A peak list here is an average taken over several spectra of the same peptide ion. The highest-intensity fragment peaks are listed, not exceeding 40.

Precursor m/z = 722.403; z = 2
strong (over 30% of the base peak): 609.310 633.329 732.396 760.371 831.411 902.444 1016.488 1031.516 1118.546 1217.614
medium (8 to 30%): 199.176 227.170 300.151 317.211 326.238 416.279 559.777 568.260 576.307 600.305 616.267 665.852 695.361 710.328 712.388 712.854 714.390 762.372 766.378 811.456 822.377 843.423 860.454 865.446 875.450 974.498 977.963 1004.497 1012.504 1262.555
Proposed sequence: LIVSGNQVGC(cam)VLGK
Conf.: high
PTMs: carbamidomethylation on C10
Molecular formula: C62H110N18O19S
Theoretical neutral mass: 1442.7915 Da
Peak identities: 1118.546: y11, 633.329: y6, 1031.516: y10, 1217.614: y12, 609.310: y12²⁺, 732.396: y7, 227.170: b2, 974.498: y9, 860.454: y8, 712.388: b7, 317.211: y3, 559.777: y11²⁺, 326.238: b3, 811.456: b8, 199.176: a2, 600.305: y12-H2O²⁺, 416.279: y4, 843.423: y8-NH3, 665.852: y13²⁺, 576.307: y5, 695.361: b7-NH3

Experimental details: Organism(s): Zea mays. The data were collected using CID fragmentation.